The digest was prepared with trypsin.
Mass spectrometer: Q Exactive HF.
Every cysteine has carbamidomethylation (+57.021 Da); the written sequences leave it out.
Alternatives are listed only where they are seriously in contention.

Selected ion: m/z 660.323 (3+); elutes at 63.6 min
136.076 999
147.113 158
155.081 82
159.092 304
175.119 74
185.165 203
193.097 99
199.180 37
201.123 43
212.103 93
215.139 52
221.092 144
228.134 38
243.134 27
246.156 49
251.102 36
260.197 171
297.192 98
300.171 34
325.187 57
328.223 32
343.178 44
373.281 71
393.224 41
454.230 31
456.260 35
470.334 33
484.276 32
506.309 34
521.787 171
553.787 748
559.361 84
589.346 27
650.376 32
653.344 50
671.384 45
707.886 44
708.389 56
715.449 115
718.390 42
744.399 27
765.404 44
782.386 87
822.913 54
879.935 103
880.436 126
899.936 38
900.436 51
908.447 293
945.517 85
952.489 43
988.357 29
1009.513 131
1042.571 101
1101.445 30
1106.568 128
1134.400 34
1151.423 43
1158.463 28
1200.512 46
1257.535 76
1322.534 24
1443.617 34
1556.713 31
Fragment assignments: {"y1 +K": 147.113, "y2 +L": 260.197, "y3 +L": 373.281, "y4 +W": 559.361, "y11++": 650.376, "y12++ +D": 707.886, "y13++ +D": 765.404, "y14++ +D": 822.913, "y15++ +N": 879.935, "y16++ +G": 908.447, "b2 +YG": 221.092, "y16-NH3++": 899.936, "a2": 193.097, "WL internal": 300.171, "imm(Y)": 136.076, "imm(W)": 159.092, "y12++ iso1": 708.389, "y15++ iso1": 880.436, "y16-NH3++ iso1": 900.436}
Suggested sequence: YGNDDDRADDIAVWLLK (prob. 0.99)
Modified residues: none
Molecular formula: C87H131N23O30
Monoisotopic mass: 1977.9432 Da
Matched intensity: 46%
Bonds covered: 10 of 16
Observed mass: 1977.947 Da